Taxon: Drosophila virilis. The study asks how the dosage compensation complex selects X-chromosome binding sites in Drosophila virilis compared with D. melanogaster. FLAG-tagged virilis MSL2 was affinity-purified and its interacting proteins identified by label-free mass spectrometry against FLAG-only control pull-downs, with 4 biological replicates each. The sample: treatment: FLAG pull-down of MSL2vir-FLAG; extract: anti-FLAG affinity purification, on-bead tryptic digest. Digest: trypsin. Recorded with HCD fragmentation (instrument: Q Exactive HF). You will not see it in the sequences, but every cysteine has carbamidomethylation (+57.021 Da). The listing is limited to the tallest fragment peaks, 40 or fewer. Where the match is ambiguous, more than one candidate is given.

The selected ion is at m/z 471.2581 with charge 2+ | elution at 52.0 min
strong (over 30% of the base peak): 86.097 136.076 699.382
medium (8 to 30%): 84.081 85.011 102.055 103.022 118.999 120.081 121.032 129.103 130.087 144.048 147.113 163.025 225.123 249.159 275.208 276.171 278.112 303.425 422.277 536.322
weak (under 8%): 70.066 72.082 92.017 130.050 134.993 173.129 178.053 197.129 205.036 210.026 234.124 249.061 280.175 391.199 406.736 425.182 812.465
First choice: [+42.0106]-SLYNFKK - confident, 99%
Modified residues: acetylation on the N-terminus
Molecular formula: C45H68N10O12
Monoisotopic mass: 940.5018 Da
Precursor mass error: -0.2 ppm
Intensity explained: 67%
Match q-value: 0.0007
From protein: Nucleolar GTP-binding protein 1 (Dvir\GJ21086, B4LN40)
Precursor neutral mass: 940.502 Da
Fragment ions:
84.08 → imm(K-NH3)
86.10 → imm(L/I)
102.06 → a1
120.08 → imm(F)
129.10 → y1-H2O
130.05 → b1
130.09 → y1-NH3
136.08 → imm(Y)
147.11 → y1
225.12 → b2-H2O
275.21 → y2
276.17 → internal-FK
278.11 → internal-YN
391.20 → internal-LYN
406.74 → y6²⁺
422.28 → y3
425.18 → internal-YNF
536.32 → y4
699.38 → y5
812.47 → y6